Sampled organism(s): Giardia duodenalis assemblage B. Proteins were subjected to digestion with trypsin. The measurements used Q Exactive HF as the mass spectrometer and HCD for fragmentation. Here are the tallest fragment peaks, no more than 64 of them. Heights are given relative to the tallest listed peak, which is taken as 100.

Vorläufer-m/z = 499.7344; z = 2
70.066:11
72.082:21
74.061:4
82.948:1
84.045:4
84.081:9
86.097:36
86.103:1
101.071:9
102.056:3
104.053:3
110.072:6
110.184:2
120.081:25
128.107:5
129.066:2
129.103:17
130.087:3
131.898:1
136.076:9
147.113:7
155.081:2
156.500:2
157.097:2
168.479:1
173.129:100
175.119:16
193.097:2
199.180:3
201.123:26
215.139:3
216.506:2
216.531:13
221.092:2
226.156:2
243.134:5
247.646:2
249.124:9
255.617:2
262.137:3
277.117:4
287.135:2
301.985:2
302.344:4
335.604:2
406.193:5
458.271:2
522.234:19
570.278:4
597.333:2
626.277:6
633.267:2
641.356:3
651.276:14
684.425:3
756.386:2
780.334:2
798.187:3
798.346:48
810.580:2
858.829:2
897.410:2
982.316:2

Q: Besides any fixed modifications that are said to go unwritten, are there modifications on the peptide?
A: No reportable modification.

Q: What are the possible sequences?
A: TVFESMER (confidence 99%)

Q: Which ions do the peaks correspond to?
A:
mz,ion
72.082,imm V
74.061,a1
84.045,imm E-H2O
102.056,imm E
104.053,imm M
120.081,imm F
173.129,a2
175.119,y1
201.123,b2
249.124,internal FE-CO
277.117,internal FE
287.135,y2-NH3
522.234,y4
633.267,y5-H2O
651.276,y5
780.334,y6-H2O
798.346,y6
897.410,y7

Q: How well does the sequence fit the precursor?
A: Referenced to the computed m/z of 499.7342, the error is +0.4 ppm.

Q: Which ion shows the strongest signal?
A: m/z 173.129 = a2; the first 2 residues (TV), charge 1+, minus CO.